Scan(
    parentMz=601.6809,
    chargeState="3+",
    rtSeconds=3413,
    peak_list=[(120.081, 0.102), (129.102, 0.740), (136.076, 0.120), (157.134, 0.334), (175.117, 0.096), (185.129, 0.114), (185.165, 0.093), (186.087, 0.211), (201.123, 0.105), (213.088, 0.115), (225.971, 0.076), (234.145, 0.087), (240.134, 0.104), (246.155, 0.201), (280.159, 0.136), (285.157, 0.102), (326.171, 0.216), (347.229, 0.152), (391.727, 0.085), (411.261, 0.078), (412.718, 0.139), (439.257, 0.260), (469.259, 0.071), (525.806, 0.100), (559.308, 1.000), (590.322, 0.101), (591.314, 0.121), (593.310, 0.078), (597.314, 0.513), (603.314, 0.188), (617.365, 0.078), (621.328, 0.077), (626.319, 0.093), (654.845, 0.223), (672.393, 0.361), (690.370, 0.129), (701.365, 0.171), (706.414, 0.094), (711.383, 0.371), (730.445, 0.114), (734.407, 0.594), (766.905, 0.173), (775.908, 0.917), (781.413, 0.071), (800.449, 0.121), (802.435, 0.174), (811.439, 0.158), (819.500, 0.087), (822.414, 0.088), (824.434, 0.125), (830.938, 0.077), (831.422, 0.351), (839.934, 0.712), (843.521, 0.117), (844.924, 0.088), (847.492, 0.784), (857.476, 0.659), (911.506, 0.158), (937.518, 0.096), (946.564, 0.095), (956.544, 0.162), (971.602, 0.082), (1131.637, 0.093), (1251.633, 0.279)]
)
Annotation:
234.145	y_2 +SK
347.229	y_3 +I
559.308	y_5 +PD
280.159	y_5^2
672.393	y_6 +L
800.449	y_7 +Q
857.476	y_8 +G
956.544	y_9 +V
621.328	b_5
734.407	b_6 +L
847.492	b_7 +L
946.564	b_8 +V
1131.637	b_10 +GQ
129.102	y_1-H2O
391.727	y_7-H2O^2
603.314	b_5-H2O
706.414	a_6
819.500	a_7
285.157	internal VGQ
326.171	internal LPD
439.257	internal LPDI
136.076	immonium Y
ID: KLYESLLVGQLPDISK (prob. 0.99)
PTMs: none | Elemental formula: C83H139N19O25 | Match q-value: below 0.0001 | Observed mass: 1802.021 Da

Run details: The sample was sourced from Scophthalmus maximus. Proteins were cut into peptides with trypsin. These are HCD spectra acquired on Q Exactive HF.